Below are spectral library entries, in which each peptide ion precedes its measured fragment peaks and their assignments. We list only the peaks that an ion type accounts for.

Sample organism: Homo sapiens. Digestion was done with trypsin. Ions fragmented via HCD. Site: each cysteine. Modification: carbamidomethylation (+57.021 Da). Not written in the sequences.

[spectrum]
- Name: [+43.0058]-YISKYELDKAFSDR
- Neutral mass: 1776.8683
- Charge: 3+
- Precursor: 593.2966
m/z       intensity Annotation
136.076   1000      immonium Y
158.092   40        y1-NH3+
173.127   35        int IS-CO
175.119   558       y1+
179.081   889       a1+
198.123   94        int SK-H2O
201.123   37        int IS
207.076   460       b1+
216.134   353       int SK
219.113   30        int AF
244.129   74        int DK
265.118   72        int YE-CO
293.113   110       int YE
320.160   95        b2+
360.149   27        y3-NH3+
377.175   140       y3+
379.197   37        a3+
492.284   33        int ISKY
508.238   29        int SKYE
524.247   419       y4+
578.256   26        y5-NH3+
595.283   594       y5+
622.297   179       y10++
686.347   73        y11++
720.854   35        y12-H2O++
723.378   292       y6+
729.863   287       y12++
838.405   271       y7+
951.492   149       y8+
1080.526  216       y9+
1243.599  161       y10+
Probability: 99%

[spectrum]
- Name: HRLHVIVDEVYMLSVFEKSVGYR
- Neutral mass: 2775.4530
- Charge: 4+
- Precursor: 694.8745
m/z       intensity Annotation
110.072   84        immonium H
120.082   96        immonium F
136.077   309       immonium Y
175.120   195       y1+
245.077   96        int DE
272.660   484       b4++
322.194   1000      b5++
344.146   308       int VDE
378.736   787       b6++
395.205   86        y3+
428.271   314       b7++
485.785   676       b8++
507.211   90        int DEVY
544.313   733       b4+
550.308   665       b9++
564.966   59        b14+++
581.302   329       y5+
586.319   66        y10++
599.844   328       b10++
615.387   170       a5+
642.857   285       y11++
643.376   557       b5+
681.373   471       b11++
690.622   76        parent-NH3++++
708.373   360       y12++
709.399   417       y6+
756.463   101       b6+
789.908   638       y13++
838.448   314       y7+
903.960   216       y15++
961.473   483       y16++
985.509   690       y8+
1011.011  293       y17++
1084.579  206       y9+
1171.606  419       y10+
1284.700  100       y11+
1578.797  68        y13+
Probability: 99%

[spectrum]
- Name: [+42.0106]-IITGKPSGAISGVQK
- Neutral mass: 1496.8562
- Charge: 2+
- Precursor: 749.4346
m/z       intensity Annotation
101.071   21        immonium Q
128.107   160       a1+
129.102   401       y1-H2O+
130.086   23        y1-NH3+
147.113   97        y1+
186.124   86        int GK
201.124   25        int IS
215.138   24        int IT
228.134   43        int VQ
241.192   195       a2+
251.175   129       b2-H2O+
258.143   71        y2-NH3+
269.188   189       b2+
275.171   45        y2+
287.172   249       int TGK
329.183   25        int SGAI
370.236   90        b3+
409.244   40        b4-H2O+
431.257   34        y4+
518.291   102       y5+
555.357   23        b5+
615.346   105       y13++
671.895   31        y14++
740.434   742       parent-H2O++
943.519   1000      y10+
1128.635  35        y12+
1229.682  253       y13+
Probability: 99%